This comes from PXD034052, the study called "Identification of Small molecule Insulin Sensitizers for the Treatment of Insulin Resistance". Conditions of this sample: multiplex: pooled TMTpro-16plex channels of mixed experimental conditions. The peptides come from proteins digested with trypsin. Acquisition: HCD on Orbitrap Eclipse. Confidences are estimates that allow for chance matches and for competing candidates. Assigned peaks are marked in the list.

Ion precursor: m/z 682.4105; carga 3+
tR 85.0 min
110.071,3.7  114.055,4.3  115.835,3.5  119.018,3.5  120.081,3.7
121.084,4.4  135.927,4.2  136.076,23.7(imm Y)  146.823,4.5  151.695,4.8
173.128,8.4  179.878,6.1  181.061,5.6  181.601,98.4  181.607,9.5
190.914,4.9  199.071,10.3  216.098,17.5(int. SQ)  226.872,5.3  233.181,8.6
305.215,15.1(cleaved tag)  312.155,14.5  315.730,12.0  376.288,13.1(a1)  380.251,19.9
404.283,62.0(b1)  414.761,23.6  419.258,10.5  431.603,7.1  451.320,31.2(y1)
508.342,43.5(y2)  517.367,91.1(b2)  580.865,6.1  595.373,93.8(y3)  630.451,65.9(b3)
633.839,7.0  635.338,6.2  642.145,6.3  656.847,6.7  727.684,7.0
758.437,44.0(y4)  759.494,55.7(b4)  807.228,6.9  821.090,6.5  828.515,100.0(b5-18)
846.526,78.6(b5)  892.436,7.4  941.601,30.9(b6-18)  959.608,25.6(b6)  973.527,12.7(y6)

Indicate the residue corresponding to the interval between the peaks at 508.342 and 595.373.
Peak-to-peak difference 87.031; matches serine (S), residue mass 87.032.

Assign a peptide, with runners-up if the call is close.
(+304.21)-VILESLLSQYSGK(+304.21)
Posterior probability: 99%
Next best: none

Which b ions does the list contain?
b1, b2, b3, b4, b5 and b6.